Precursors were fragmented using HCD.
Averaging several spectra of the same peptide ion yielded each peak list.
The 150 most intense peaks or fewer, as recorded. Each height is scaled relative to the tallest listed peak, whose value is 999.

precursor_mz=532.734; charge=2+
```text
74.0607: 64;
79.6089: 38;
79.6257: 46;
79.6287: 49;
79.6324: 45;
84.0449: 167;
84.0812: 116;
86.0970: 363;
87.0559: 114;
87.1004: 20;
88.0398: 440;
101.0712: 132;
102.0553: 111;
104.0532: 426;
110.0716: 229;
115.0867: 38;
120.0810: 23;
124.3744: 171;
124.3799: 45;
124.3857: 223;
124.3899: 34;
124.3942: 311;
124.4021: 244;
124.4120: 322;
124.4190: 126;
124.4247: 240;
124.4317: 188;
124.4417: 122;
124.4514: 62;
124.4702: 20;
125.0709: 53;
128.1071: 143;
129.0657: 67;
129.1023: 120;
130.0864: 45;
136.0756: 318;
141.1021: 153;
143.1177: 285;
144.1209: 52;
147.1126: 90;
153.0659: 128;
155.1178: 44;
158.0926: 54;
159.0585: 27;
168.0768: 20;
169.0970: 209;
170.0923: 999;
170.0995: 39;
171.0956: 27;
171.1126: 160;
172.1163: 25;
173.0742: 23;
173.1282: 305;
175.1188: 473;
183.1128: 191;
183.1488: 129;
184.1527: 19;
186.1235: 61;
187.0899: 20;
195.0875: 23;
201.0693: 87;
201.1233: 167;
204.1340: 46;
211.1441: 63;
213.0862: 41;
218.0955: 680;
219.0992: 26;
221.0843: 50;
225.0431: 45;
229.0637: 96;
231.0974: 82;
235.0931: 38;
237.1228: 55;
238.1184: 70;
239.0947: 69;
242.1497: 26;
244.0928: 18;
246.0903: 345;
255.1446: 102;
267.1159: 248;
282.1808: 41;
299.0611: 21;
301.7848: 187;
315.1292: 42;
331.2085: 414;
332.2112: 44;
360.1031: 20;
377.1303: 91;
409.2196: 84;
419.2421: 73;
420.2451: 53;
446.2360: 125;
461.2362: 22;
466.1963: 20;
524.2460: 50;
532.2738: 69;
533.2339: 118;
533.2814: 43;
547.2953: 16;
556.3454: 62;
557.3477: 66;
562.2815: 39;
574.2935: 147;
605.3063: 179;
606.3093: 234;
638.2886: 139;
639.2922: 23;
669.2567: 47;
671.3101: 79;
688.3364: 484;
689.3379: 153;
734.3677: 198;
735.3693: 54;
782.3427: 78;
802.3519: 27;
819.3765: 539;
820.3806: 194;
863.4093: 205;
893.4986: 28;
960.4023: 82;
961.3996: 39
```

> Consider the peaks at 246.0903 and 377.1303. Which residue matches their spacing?
The difference is 131.0400, which corresponds to methionine (M), residue mass 131.0405.

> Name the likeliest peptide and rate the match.
NMMNQDGVR 99%

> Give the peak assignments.
imm(Q-NH3)	84.04
a1	87.06
imm(D)	88.04
imm(Q)	101.07
imm(M)	104.05
y1-NH3	158.09
y1	175.12
a2	218.10
a2 iso1	219.10
b2-NH3	229.06
b2	246.09
y3	331.21
y3 iso1	332.21
b3-NH3	360.10
b3	377.13
y4	446.24
y5	574.29
y6-NH3	671.31
y6	688.34
y6 iso1	689.34
y7-NH3	802.35
y7	819.38
y7 iso1	820.38

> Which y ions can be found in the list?
y1, y3, y4, y5, y6 and y7.

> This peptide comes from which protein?
Imidazole glycerol phosphate synthase subunit HisF (hisF, P60664), residues 177 to 185.

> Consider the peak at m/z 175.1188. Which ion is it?
m/z 175.1188 is due to y1, that is, the last residue (R), charge 1+.

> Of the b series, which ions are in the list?
b2 and b3.